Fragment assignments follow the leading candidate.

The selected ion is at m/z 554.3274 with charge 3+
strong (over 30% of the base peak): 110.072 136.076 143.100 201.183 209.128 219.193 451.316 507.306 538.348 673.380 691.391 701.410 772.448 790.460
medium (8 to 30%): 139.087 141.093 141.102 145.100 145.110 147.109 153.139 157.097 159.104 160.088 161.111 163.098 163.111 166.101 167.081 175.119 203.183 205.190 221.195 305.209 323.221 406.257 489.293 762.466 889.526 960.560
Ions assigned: 136.076 is imm(Y), 538.348 is y2, 451.316 is y1, 673.380 is b4-H2O, 790.460 is b5, 691.391 is b4, 507.306 is b2, 772.448 is y4, 701.410 is y3, 305.209 is cleaved tag, 762.466 is a5, 406.257 is b1, 489.293 is b2-H2O, 889.526 is b6, 960.560 is b7
Best hit: [iTRAQ8plex]-TTPSVVAYSK[iTRAQ8plex] (prob. 99%)
Modifications: an iTRAQ 8-plex tag on the N-terminus and an iTRAQ 8-plex tag on K10
Formula: C61[13C]14H125N17[15N]2O22
Theoretical neutral mass: 1659.9657 Da
Share of listed intensity explained: 48%
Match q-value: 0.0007
Stretches of unproven order: P3-S4

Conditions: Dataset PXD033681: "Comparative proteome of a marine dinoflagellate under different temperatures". Sample: Prorocentrum donghaiense. Sample conditions: material: cells; medium: K medium in filtered seawater (30 psu); itraq mix: 19, 22, 25 and 28 °C, two biological replicates each. For digestion, trypsin was used. The instrument was Q Exactive, and the fragmentation method was HCD.